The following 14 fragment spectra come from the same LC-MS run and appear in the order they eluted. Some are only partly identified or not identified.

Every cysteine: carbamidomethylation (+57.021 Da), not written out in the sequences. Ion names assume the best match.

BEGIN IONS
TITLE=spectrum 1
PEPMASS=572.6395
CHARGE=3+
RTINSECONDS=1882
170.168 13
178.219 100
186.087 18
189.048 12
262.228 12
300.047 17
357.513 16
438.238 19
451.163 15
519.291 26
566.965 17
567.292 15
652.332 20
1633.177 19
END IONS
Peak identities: y4 (519.29), y6++ +NK(+114.04) (438.24), y10++ (652.33), b2 +GQ (186.09), p-NH3+++ (566.97)
ID: GQVKEEGINK(+114.04)SEKR (85%)
Bonds covered: 4 of 13

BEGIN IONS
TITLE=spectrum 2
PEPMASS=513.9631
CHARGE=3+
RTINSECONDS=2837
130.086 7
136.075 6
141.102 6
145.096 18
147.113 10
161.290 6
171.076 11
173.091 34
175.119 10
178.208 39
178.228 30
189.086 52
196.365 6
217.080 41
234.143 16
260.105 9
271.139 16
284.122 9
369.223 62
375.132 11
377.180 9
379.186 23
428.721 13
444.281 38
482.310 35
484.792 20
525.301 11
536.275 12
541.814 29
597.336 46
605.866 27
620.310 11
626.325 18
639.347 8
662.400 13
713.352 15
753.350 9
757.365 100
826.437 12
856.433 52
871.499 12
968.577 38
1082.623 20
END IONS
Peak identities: y1 +K (147.11), y2 +S (234.14), y4 +PL (444.28), y9 (968.58), y9++ (484.79), y10++ +K(+114.04) (605.87), y11++ +L (662.40), b2 +SE (217.08), b10++ (597.34), y1-NH3 (130.09), a2 (189.09), int(PGE) (284.12), int(PGELK) (525.30)
ID: SELK(+114.04)PGELKPLSK (90%); alternatively SELKPGELK(+114.04)PLSK (10%)
Bonds covered: 7 of 12
Likely also present: TAVCDIPPR (2+), giving b2 (173.09), y1 (175.12), y3 (369.22), y4 (482.31), y6 (757.37), y7 (856.43)

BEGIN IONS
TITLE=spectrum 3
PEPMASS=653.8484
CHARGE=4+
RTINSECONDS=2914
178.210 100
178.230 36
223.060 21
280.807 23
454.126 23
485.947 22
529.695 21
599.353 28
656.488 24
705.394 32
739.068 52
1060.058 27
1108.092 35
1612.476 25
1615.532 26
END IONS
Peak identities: y6 (705.39), y20++ (1108.09), y20+++ (739.07), b20++ (1060.06)
ID: AQPTPSSSATQSKPTPVK(+114.04)PNYALK (35%); alternatively AQPTPSSSATQSK(+114.04)PTPVKPNYALK (20%)

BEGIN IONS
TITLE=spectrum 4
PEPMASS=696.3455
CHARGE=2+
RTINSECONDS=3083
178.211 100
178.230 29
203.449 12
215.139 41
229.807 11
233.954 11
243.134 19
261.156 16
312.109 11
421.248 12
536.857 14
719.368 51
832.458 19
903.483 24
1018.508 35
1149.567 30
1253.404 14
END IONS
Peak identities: y2 +NK (261.16), y5 +TK(+114.04)D (719.37), y6 +I (832.46), y7 +A (903.48), y8 +D (1018.51), y9 +M (1149.57), b2 +EL (243.13), a2 (215.14)
ID: ELMDAITK(+114.04)DNK (90%); alternatively ELMDAITKDNK(+114.04) (5%)
Bonds covered: 6 of 10

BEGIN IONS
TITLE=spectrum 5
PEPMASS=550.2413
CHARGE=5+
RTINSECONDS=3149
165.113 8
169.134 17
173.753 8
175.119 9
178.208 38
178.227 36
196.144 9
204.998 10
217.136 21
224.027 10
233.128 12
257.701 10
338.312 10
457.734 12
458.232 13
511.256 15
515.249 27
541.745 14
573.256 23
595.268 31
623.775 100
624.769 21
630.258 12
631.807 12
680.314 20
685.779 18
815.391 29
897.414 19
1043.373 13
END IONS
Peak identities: y1 +R (175.12), y4 +TCH (573.26), y5 +K(+114.04) (815.39), y6++ +V (457.73), y7++ +D (515.25), y8++ +C (595.27), y9++ +G (623.78), y10++ +I (680.31), b12-H2O++ (685.78), a2 (217.14), y6++ isotope (458.23)
ID: LMCSLCHCPGATIGCDVK(+114.04)TCHR (90%)
Bonds covered: 8 of 21

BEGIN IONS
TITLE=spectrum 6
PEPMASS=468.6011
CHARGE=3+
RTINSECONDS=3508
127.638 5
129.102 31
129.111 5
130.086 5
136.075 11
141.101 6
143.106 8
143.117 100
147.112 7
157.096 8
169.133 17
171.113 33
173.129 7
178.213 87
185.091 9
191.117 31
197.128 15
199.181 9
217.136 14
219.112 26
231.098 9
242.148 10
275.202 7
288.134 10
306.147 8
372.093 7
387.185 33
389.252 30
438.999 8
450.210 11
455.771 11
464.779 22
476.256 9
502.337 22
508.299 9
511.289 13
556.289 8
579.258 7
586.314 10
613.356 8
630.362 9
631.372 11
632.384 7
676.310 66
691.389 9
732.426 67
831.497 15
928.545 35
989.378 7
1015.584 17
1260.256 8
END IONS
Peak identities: y1 +K (147.11), y2 +K(+114.04) (389.25), y3 +L (502.34), y4 +E (631.37), y5 +T (732.43), y6 +V (831.50), y7 +P (928.55), y7++ (464.78), y8 +S (1015.58), y8++ (508.30), b2 +AV (171.11), b3 +A (242.15), b5 +FS (476.26), y1-H2O (129.10), y1-NH3 (130.09), y7-H2O++ (455.77), a2 (143.12), int(SP-CO) (157.10), int(PV-CO) (169.13), int(SP) (185.09), int(AF-CO) (191.12), int(PV) (197.13), int(AF) (219.11), int(TE) (231.10), int(AFS-H2O) (288.13), int(AFS) (306.15)
ID: AVAFSPVTELK(+114.04)K (99%)
Bonds covered: 10 of 11

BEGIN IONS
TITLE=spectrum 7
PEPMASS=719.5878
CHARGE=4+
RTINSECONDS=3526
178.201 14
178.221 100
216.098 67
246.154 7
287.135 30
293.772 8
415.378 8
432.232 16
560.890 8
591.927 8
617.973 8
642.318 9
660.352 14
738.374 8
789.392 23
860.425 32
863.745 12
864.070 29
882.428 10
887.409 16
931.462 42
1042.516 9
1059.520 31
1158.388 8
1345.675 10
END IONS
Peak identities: y2 +AR (246.15), y3 +W (432.23), y5 +EV (660.35), y6 +E (789.39), y7 +A (860.43), y8 +A (931.46), y9 +Q (1059.52), y12++ +SSK(+114.04) (738.37), y22+++ (863.75), y23+++ +A (887.41), b2 +SQ (216.10), b3 +A (287.14), y10-H2O++ (642.32)
ID: SQAPCANKDEADLSSK(+114.04)QAAEEVWAR (75%); alternatively SQAPCANK(+114.04)DEADLSSKQAAEEVWAR (15%)

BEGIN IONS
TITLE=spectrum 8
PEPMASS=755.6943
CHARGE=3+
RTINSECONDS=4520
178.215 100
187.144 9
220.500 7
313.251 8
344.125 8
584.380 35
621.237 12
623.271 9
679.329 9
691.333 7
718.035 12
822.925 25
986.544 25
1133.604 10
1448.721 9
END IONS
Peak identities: y5 (584.38), y7 +CK(+114.04) (986.54), y8 +F (1133.60), y11 +EDA (1448.72), y13++ +PV (822.93), b5 (621.24), int(PMD) (344.13)
ID: NPMDYPVEDAFCK(+114.04)PQLVK (90%)
Bonds covered: 5 of 17

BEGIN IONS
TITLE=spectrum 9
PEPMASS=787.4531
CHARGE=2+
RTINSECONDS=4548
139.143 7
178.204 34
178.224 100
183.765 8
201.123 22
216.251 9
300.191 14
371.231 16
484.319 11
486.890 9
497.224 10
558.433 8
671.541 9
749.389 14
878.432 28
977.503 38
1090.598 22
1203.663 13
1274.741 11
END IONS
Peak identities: y5 (749.39), y6 +E (878.43), y7 +V (977.50), y8 +L (1090.60), y9 +L (1203.66), b2 +SL (201.12), b3 +V (300.19), b4 +A (371.23), b5 +L (484.32)
ID: SLVALLVETQMK(+114.04)K (90%); alternatively SLVALLVETQMKK(+114.04) (5%)
Bonds covered: 7 of 12

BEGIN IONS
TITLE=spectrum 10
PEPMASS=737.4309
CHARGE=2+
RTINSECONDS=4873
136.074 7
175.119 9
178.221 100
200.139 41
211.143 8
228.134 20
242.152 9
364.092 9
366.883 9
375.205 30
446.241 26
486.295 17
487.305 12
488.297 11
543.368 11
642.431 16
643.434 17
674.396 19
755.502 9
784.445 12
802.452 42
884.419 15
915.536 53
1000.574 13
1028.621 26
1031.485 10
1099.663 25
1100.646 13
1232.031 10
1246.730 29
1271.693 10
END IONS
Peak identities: y1 +R (175.12), y3 +K(+114.04)A (488.30), y5 +SV (674.40), y6 +Q (802.45), y7 +L (915.54), y8 +I (1028.62), y9 +A (1099.66), y10 +F (1246.73), b2 +NI (228.13), b3 +F (375.21), b4 +A (446.24), y6-H2O (784.45), a2 (200.14), int(LQ) (242.15)
ID: NIFAILQSVK(+114.04)AR (99%)
Bonds covered: 8 of 11

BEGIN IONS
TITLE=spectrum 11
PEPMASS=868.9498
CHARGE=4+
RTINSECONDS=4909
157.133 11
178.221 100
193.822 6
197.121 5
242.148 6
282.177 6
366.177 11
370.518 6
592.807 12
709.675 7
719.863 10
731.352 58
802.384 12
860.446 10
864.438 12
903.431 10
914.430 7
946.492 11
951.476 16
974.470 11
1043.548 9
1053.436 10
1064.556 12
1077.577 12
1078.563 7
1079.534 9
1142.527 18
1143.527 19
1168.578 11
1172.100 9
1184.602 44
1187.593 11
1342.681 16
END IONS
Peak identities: y6 (731.35), y6++ (366.18), y7 +A (802.38), y8 +T (903.43), y9 +A (974.47), y11 +PL (1184.60), y11++ (592.81), a2 (157.13), p-H2O++++ (864.44)
ID: ALQQYTLEPSEKPFDLK(+114.04)SVPLATAPMAEQR (35%); alternatively ALQQYTLEPSEK(+114.04)PFDLKSVPLATAPMAEQR (25%)

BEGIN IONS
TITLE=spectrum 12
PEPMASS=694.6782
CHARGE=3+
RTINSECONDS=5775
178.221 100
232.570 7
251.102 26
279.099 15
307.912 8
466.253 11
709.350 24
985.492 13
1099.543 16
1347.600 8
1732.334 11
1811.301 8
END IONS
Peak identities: y6 (709.35), y8 +YI (985.49), y9 +N (1099.54), b2 +DY (279.10), a2 (251.10)
ID: DYVSK(+114.04)YINYIFNDSVK (90%)
Bonds covered: 4 of 15

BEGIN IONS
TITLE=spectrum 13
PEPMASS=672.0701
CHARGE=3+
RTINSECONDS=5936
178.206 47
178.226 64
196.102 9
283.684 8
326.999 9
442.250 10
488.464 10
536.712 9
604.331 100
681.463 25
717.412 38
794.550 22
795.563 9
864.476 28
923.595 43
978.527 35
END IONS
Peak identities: y6 (604.33), y7 +L (717.41), y8 +F (864.48), y9 +N (978.53), b5 (681.46), b6 +L (794.55), b7 +E (923.60)
ID: LK(+114.04)LVLLELNFLPTTGTK (90%)
Bonds covered: 7 of 16

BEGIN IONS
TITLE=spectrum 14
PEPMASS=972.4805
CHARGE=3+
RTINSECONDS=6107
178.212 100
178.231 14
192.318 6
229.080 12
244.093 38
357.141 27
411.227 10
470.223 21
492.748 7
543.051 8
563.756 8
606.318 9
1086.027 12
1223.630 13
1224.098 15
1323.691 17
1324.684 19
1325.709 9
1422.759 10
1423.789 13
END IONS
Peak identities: y3 +TYK (411.23), y10 (1323.69), y11 +V (1422.76), y19++ (1223.63), b2 +(+42.01)-AD (229.08), b3 +Q (357.14), b4 +L (470.22), y10 isotope (1324.68)
ID: (+42.01)-ADQLYLENIDEFVTDQNK(+114.04)IVTYK (85%)
Bonds covered: 6 of 22

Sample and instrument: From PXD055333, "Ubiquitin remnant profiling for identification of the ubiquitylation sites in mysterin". Sample organism: Homo sapiens. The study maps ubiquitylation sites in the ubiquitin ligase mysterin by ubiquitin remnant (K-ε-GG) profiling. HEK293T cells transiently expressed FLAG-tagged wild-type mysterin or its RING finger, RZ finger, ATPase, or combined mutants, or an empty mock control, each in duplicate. Sample conditions: strain: HEK293T; material: cells; genotype: mysterin RZ finger mutant (H4509A) overexpression; extract: K-ε-GG ubiquitin remnant peptide enrichment. Proteins were digested with trypsin. Instrument: Orbitrap Fusion Lumos; fragmentation: HCD.